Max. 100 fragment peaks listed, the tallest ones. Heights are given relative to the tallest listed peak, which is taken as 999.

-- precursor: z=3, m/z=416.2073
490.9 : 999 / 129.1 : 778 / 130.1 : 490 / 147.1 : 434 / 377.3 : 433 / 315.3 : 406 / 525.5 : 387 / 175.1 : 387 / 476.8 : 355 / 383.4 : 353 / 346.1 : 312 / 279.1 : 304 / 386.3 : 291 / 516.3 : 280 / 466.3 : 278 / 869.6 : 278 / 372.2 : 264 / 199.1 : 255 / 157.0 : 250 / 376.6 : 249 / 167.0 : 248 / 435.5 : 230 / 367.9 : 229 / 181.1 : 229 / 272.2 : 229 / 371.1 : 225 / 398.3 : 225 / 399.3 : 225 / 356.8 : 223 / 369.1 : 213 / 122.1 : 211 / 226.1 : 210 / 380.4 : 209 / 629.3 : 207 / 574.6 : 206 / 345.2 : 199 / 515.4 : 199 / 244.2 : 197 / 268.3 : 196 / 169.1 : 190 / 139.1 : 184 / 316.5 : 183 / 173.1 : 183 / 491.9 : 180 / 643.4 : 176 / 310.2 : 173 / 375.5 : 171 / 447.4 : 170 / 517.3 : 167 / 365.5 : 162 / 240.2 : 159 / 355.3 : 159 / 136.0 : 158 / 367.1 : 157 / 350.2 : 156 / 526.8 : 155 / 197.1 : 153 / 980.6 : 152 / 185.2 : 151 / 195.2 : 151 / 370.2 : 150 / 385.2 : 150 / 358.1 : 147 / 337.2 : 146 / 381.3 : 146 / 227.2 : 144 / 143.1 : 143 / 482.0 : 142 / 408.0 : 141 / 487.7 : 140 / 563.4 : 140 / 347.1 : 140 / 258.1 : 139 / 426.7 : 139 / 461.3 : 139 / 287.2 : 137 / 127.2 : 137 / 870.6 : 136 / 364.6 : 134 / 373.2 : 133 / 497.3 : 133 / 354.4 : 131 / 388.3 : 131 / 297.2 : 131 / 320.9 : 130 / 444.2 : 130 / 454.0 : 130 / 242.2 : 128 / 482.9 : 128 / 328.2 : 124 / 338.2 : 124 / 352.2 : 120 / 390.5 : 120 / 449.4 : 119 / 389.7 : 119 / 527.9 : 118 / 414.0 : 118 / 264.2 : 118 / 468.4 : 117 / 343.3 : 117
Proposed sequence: VPT(+79.97)PEKEAPAK [98%]
Modified residues: phosphorylation on T3
Elemental formula: C52H88N13O20P
Mass error: -0.4 ppm
Explained intensity: 23%
Cleavages seen: 7 of 10
From protein: Neurofilament heavy polypeptide (NEFH, P12036)
Protein positions: 903-913
Protein's organism: Homo sapiens
Observed mass: 1245.600 Da
Peak annotations:
y1 147.1
y3 315.3
y4 386.3
y6 643.4
y8 869.6
y8²⁺ 435.5
y10²⁺ 574.6
b2 197.1
y1-H2O 129.1
y9-H3PO4²⁺ 476.8
b4-H3PO4 377.3
a2 169.1
a3 350.2
y5 or b9²⁺ 515.4
y10-H3PO4²⁺ or y9²⁺ 525.5
y8 M+1 870.6

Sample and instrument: The biological source of the sample is Homo sapiens. Instrument for these spectra: Orbitrap Fusion Lumos. Fragment tolerance: 0.5 m/z.